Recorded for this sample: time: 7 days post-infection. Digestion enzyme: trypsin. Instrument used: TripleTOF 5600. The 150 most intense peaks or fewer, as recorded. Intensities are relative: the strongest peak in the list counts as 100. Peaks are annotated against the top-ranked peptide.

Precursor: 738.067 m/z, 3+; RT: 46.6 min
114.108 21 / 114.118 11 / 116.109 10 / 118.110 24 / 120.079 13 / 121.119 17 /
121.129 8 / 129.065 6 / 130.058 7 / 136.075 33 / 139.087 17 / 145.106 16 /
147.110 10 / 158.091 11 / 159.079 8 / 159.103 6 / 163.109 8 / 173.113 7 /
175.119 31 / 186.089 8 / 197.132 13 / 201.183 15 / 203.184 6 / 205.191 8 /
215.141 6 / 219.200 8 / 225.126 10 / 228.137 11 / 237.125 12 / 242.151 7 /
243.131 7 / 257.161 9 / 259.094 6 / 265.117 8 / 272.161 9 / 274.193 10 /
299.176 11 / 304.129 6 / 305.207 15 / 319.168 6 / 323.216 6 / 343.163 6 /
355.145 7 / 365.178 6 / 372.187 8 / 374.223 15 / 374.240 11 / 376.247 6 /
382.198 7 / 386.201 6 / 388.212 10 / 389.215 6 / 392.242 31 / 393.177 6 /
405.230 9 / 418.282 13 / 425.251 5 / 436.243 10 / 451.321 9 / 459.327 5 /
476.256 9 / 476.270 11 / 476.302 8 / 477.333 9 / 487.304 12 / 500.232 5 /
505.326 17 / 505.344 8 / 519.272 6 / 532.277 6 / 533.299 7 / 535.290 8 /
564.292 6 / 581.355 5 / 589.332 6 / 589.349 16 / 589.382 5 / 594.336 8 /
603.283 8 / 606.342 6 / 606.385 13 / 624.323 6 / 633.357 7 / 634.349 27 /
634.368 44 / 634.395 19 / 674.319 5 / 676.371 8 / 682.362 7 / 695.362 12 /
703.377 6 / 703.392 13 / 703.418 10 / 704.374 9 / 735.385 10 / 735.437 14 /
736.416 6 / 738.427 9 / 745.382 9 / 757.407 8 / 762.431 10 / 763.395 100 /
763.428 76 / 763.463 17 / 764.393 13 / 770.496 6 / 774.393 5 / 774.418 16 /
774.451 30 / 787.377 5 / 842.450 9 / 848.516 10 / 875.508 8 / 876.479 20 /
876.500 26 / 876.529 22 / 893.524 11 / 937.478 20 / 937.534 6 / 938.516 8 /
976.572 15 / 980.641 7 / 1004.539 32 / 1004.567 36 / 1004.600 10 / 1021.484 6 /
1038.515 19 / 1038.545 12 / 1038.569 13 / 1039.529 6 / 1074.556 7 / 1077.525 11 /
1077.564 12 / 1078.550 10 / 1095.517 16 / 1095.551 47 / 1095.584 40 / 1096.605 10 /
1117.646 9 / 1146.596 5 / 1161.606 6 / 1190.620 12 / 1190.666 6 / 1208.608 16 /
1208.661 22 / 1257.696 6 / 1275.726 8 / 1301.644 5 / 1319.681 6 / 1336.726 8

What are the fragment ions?
y1: 175.119
y2: 274.193
y3: 405.230
y4: 476.270
y5: 589.349
y6: 703.392
y7: 774.418
y8: 937.478
y9: 1038.545
y10: 1095.551
y11: 1208.661
y12: 1336.726
b1: 392.242
b2: 505.326
b3: 634.368
b4: 763.428
b5: 876.500
b6: 1004.567
b7: 1117.646
b9: 1275.726
y1-NH3: 158.091
y2-NH3: 257.161
y7-NH3: 757.407
y10-H2O: 1077.564
y10-NH3: 1078.550
y11-H2O: 1190.620
y12-NH3: 1319.681
b9-H2O: 1257.696
a2: 477.333
a3: 606.385
IGT internal: 272.161
GTYA internal: 393.177
imm(Y): 136.075
reporter: 114.108
reporter: 114.118
reporter: 116.109
reporter: 118.110
reporter: 121.119

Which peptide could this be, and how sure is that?
[iTRAQ8plex]-SLEELQIGTYANIAMVR
P(correct): 0.99
Next best: none

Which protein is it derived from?
5'-AMP-activated protein kinase subunit gamma-1 (PRKAG1, A0ABI7Z8H6), residues 185 to 201.

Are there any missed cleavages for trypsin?
No missed sites.

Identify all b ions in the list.
b1, b2, b3, b4, b5, b6, b7 and b9.